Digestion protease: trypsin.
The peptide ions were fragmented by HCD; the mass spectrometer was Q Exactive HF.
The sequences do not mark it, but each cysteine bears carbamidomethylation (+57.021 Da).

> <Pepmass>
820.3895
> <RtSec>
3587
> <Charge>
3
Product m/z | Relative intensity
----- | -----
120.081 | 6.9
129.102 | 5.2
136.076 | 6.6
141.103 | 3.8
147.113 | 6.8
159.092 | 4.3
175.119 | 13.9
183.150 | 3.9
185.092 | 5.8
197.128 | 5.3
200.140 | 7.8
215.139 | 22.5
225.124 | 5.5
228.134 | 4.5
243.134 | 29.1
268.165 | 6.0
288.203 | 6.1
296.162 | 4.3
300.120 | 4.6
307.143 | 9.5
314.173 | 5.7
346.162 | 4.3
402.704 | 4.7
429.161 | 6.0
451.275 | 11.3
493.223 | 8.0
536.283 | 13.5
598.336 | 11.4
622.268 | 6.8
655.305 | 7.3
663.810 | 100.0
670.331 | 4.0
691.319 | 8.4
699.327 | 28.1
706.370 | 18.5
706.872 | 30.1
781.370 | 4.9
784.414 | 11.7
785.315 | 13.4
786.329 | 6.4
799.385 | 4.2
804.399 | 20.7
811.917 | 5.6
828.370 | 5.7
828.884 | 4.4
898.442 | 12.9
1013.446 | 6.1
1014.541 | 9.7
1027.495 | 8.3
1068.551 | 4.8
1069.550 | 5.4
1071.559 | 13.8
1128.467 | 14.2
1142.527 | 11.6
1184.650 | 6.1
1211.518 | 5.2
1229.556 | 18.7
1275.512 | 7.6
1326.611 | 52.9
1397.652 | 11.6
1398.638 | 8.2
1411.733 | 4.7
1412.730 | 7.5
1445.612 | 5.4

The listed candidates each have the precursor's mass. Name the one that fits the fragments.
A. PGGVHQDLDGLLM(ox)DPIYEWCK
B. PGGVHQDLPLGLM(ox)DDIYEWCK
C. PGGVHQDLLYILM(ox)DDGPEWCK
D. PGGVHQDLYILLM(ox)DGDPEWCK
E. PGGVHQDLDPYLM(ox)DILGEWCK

Answer: B
The b and y ion matches total 11 for A, 18 for B, 9 for C, 9 for D and 9 for E.

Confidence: 90%
Ions assigned: 129.102 y1-H2O, 136.076 imm Y, 147.113 y1, 159.092 imm W, 268.165 PLG internal, 307.143 y2, 346.162 b7 2+, 402.704 b8 2+, 493.223 y3, 536.283 b11 2+, 622.268 y4, 691.319 b7, 781.370 b15 2+, 804.399 b8, 828.370 y13 2+, 1013.446 y7, 1014.541 b10, 1071.559 b11, 1128.467 y8, 1184.650 b12, 1275.512 y9, 1445.612 y11